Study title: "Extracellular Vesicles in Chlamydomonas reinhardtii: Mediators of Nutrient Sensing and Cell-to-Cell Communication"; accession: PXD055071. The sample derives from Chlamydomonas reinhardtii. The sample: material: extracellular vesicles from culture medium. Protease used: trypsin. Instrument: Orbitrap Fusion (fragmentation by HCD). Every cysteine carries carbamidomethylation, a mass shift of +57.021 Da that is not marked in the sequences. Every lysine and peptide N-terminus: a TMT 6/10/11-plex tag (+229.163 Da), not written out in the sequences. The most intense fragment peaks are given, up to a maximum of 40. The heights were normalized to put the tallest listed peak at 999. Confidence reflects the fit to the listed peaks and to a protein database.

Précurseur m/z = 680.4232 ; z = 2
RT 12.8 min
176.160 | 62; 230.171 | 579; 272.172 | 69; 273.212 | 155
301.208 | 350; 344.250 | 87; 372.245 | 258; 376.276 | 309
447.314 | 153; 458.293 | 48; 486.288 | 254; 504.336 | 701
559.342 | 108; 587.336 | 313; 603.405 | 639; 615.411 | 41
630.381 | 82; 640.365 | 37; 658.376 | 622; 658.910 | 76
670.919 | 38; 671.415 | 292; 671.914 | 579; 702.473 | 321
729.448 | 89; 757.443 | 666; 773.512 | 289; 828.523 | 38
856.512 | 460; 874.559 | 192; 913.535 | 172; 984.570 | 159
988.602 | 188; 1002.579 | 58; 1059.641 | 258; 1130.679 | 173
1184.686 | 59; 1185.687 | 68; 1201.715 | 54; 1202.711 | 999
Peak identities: tag ion at 230.171 | a1 at 273.212 | b1 at 301.208 | a2 at 344.250 | b2 at 372.245 | y1 at 376.276 | y2 at 447.314 | a3 at 458.293 | b3 at 486.288 | y3 at 504.336 | a4 at 559.342 | b4 at 587.336 | y4 at 603.405 | a5 at 630.381 | b5-H2O at 640.365 | b5 at 658.376 | p-H2O++ at 671.415 | p-NH3++ at 671.914 | y5 at 702.473 | a6 at 729.448 | b6 at 757.443 | y6 at 773.512 | b7 at 856.512 | y7 at 874.559 | b8 at 913.535 | b9 at 984.570 | y8 at 988.602 | y9 at 1059.641
Candidate: AANTAVVGAK (confident, 99%)
Mods: only the fixed ones
Molecular formula: C54[13C]8H108N14[15N]2O17
Calculated mass: 1358.8287 Da
Precursor mass error: +2.3 ppm
Bond coverage: 9 of 9
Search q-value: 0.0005
From protein: Uncharacterized protein (CHLRE_02g075400v5, A0A2K3E051)
Protein positions: 145-154
Measured neutral mass: 1358.832 Da
Order not shown by the fragments: none